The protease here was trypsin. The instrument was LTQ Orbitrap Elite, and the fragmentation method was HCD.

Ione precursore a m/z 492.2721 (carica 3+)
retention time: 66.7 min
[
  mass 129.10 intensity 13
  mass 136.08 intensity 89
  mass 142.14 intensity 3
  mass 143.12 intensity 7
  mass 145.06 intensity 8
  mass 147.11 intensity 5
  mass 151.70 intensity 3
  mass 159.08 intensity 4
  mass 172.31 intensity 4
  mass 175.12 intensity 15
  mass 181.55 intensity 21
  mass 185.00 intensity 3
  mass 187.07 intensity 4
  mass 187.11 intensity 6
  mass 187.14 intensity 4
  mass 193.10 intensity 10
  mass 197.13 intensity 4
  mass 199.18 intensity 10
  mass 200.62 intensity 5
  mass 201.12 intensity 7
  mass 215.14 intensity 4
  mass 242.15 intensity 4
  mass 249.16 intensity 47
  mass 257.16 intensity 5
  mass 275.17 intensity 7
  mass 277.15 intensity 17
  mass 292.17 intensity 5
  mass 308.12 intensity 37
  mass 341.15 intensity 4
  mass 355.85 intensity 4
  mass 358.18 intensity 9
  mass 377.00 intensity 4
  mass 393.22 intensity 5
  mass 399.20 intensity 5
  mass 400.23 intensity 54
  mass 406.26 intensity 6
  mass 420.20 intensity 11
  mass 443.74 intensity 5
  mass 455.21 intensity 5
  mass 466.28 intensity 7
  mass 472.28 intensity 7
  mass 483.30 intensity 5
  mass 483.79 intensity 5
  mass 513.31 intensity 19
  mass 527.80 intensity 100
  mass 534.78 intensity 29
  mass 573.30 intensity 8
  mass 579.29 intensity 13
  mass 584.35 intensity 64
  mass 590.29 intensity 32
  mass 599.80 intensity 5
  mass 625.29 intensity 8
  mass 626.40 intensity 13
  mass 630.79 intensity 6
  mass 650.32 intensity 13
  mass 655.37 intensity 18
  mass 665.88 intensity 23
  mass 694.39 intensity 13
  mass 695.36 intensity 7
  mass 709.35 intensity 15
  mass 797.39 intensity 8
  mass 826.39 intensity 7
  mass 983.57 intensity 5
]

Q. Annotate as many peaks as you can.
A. imm. Y (136.08), b2 (145.06), y1 (175.12), y3++ (200.62), internal YL-CO (249.16), y4++ (257.16), internal YL (277.15), b3 (308.12), y3 (400.23), y6++ (406.26), y4 (513.31), y9++ (527.80), y10++ (584.35), y5 (626.40), y11++ (665.88), y12++ (694.39), y8 (983.57)

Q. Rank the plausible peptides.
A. SGYLAGDK[Carbamidomethyl]LLPQR (85%) / SGYLAGD[Carbamidomethyl]KLLPQR (5%)

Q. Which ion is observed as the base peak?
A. That's y9++ at m/z 527.80, in other words the last 9 residues (AGDKLLPQR), charge 2+.

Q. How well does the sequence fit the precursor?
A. The calculated m/z comes out at 492.2719, for an error of +0.3 ppm.